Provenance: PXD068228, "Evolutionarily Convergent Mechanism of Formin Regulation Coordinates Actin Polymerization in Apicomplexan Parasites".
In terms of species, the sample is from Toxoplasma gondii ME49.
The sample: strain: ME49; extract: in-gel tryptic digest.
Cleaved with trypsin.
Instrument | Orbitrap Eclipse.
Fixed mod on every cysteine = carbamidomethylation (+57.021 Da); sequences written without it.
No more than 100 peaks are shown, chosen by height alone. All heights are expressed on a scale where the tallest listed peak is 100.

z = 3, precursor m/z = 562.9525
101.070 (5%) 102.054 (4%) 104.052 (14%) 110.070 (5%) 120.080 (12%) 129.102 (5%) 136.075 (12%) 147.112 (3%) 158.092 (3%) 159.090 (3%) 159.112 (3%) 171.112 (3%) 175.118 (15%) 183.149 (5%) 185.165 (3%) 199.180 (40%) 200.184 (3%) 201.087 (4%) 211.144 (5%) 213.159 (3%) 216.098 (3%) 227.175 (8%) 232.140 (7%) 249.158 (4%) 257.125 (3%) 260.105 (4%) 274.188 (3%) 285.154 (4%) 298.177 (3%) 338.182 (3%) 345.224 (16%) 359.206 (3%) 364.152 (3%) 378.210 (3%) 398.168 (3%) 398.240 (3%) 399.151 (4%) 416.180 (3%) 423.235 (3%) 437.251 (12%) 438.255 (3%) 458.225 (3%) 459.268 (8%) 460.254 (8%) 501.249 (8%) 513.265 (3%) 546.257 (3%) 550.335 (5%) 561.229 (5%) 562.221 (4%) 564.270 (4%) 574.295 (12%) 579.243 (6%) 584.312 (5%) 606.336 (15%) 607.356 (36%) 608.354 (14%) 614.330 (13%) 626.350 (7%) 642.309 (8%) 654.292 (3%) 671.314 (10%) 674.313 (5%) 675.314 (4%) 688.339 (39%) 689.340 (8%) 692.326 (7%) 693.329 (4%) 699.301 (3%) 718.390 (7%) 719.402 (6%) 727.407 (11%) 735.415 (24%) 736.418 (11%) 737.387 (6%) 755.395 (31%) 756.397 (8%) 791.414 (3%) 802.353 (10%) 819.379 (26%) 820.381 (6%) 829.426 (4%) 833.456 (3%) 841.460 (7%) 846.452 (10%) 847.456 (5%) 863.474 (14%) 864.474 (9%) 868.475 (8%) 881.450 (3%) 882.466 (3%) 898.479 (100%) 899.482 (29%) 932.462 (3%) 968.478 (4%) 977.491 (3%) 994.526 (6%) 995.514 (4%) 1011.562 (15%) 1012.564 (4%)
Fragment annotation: [(688.339, "y6"), (755.395, "b7"), (819.379, "y7"), (345.224, "y3"), (175.118, "y1"), (104.052, "imm(M)"), (574.295, "y5"), (802.353, "y7-NH3"), (671.314, "y6-NH3"), (868.475, "b8"), (460.254, "y4"), (642.309, "int. PISSQE"), (756.397, "b7 iso1"), (689.340, "y6 iso1"), (626.350, "b6"), (232.140, "y2"), (820.381, "y7 iso1"), (737.387, "b7-H2O"), (183.149, "a2"), (101.070, "imm(Q)"), (211.144, "b2"), (102.054, "imm(E)"), (513.265, "int. PISSQ"), (158.092, "y1-NH3"), (932.462, "y8"), (458.225, "y8-NH3^2"), (298.177, "int. PIS")]
Top hit: LPISSQELMNNDLGR 99%
Elemental formula: C70H119N21O25S
Calculated mass: 1685.8407 Da
Mass error: -3.0 ppm
Backbone bonds with an ion: 10 of 14
Source protein: IWS1 transcription factor, putative (TGME49_227560, S8G6A2)
Position in protein: 315-329
Neutral mass: 1685.836 Da
Order taken from the database: L1-P2, I3-Q6